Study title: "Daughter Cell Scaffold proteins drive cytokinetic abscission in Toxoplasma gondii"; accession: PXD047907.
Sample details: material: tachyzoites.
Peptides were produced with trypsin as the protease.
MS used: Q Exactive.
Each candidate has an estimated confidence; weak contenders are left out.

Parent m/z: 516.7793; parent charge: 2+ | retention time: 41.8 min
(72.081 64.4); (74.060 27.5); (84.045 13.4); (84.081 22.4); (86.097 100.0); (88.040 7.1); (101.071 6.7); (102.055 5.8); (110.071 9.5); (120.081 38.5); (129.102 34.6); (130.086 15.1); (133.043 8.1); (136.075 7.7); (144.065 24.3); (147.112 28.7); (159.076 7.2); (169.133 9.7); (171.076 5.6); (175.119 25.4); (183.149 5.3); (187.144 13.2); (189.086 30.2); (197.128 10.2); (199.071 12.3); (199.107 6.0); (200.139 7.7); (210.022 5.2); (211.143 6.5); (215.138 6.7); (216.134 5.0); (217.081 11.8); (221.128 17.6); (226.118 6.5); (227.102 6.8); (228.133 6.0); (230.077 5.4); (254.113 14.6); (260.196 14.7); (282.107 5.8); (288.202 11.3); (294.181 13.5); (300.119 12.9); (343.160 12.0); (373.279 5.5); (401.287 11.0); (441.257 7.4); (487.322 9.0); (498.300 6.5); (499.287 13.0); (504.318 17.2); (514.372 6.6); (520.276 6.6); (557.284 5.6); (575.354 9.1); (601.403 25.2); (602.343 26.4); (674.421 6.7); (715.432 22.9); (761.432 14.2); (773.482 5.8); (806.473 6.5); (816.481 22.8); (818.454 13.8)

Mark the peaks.
175.119,y1 +R
288.202,y2 +I
401.287,y3 +L
514.372,y4 +L
601.403,y5 +S
761.432,y6 +C(cam)
818.454,y7 +G
254.113,b3-18
74.060,imm. T
86.097,imm. L/I
133.043,imm. C(cam)

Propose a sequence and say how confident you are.
(ac)-ATGC(cam)SLLIR
Estimated confidence: 99%
Probably mixed in: DTTLDNLLK/2 at m/z 516.78, with y1 147.112, b2 217.081, y2 260.196, y3 373.279, y4 487.322, y6 715.432, y7 816.481